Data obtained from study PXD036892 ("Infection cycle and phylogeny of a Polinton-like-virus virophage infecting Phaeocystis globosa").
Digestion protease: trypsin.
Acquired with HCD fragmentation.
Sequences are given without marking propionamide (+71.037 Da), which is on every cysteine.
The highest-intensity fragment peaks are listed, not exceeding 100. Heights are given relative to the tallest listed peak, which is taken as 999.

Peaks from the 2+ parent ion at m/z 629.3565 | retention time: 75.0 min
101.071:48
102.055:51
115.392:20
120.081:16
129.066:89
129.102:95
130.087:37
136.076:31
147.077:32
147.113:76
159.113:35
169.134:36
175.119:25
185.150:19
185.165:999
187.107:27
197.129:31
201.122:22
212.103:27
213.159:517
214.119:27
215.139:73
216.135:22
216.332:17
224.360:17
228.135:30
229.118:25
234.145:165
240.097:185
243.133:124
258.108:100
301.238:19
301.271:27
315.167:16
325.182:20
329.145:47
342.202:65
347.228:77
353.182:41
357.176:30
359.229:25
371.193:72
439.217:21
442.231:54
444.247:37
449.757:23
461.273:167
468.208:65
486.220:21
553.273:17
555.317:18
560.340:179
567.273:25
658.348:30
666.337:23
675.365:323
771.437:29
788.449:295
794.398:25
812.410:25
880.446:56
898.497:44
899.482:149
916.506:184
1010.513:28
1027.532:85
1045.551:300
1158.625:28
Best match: VLEQLDVNLSK, 99%
Molecular formula: C55H96N14O19 | Calculated mass: 1256.6976 Da | Precursor error: +0.7 ppm | Backbone bonds with an ion: 10 of 10 | From protein: Clp protease ATP binding subunit (clpC, A0A891ZQP2) | Order taken from the database: none
Annotated peaks: 147.113 [y1], 234.145 [y2], 347.228 [y3], 461.273 [y4], 560.340 [y5], 675.365 [y6], 788.449 [y7], 916.506 [y8], 1045.551 [y9], 1158.625 [y10], 213.159 [b2], 342.202 [b3], 129.102 [y1-H2O], 130.087 [y1-NH3], 216.135 [y2-H2O], 444.247 [y4-NH3], 898.497 [y8-H2O], 899.482 [y8-NH3], 449.757 [y8-H2O++], 1027.532 [y9-H2O], 185.165 [a2], 201.122 [int(LS)], 214.119 [int(VN)], 215.139 [int(LE-CO)], 228.135 [int(NL)], 229.118 [int(LD)], 240.097 [int(EQ-H2O)], 243.133 [int(LE)], 258.108 [int(EQ)], 315.167 [int(NLS)], 329.145 [int(DVN)], 353.182 [int(LEQ-H2O)], 357.176 [int(QLD)], 371.193 [int(LEQ)], 442.231 [int(LDVN)], 486.220 [int(EQLD)], 101.071 [imm Q], 102.055 [imm E]